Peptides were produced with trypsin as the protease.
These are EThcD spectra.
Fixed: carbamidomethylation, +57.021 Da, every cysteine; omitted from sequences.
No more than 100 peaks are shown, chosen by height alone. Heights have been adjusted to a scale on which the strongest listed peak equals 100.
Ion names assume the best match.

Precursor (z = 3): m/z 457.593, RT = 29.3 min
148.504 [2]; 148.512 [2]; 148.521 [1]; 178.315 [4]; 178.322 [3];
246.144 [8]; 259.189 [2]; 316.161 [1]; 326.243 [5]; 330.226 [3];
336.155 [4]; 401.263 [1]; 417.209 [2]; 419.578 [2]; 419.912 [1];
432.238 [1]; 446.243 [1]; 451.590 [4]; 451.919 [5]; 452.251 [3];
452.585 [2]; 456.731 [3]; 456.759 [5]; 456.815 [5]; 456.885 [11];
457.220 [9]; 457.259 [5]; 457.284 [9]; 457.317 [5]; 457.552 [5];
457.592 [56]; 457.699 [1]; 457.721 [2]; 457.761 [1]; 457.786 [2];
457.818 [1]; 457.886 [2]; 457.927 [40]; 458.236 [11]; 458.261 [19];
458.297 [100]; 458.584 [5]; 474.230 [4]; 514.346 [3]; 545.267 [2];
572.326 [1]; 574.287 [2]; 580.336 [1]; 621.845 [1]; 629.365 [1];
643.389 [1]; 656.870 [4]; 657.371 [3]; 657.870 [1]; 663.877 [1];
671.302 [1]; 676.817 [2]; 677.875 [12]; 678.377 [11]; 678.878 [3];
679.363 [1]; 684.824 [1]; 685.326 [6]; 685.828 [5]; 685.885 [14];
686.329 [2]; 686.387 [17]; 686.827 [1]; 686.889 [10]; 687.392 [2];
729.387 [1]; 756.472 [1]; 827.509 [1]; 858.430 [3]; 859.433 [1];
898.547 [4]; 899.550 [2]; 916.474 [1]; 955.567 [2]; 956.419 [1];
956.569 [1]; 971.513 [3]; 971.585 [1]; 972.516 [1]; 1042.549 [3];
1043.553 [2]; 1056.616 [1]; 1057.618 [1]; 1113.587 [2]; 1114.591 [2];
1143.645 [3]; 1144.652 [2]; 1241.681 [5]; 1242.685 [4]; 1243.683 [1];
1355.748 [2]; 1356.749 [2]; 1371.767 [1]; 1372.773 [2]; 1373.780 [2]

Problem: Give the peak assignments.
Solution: 971.59 is y10, 580.34 is y12^2, 419.58 is y13^3, 259.19 is z2, 330.23 is z3, 401.26 is z4, 514.35 is z5, 643.39 is z6, 756.47 is z7, 827.51 is z8, 898.55 is z9, 955.57 is z10, 1056.62 is z11, 1143.65 is z12, 572.33 is z12^2, 316.16 is c3, 417.21 is c4, 474.23 is c5, 545.27 is c6, 729.39 is c8, 858.43 is c9, 971.51 is c10, 1042.55 is c11, 1113.59 is c12, 1241.68 is c13, 899.55 is z9+H, 956.57 is z10+H, 1057.62 is z11+H, 1144.65 is z12+H, 451.59 is precursor-H2O^3, 451.92 is precursor-NH3^3, 457.59 is precursor^3, 685.89 is precursor^2, 419.91 is y13^3 13C, 452.25 is precursor-NH3^3 13C, 452.59 is precursor-NH3^3 13C2, 686.39 is precursor^2 13C, 686.89 is precursor^2 13C2, 687.39 is precursor^2 13C3, 859.43 is c9 13C, 972.52 is c10 13C, 1043.55 is c11 13C, 1114.59 is c12 13C, 1242.69 is c13 13C, 1243.68 is c13 13C2

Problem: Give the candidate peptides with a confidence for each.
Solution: NPSTGAAIEIAAKK
Probability: 0.99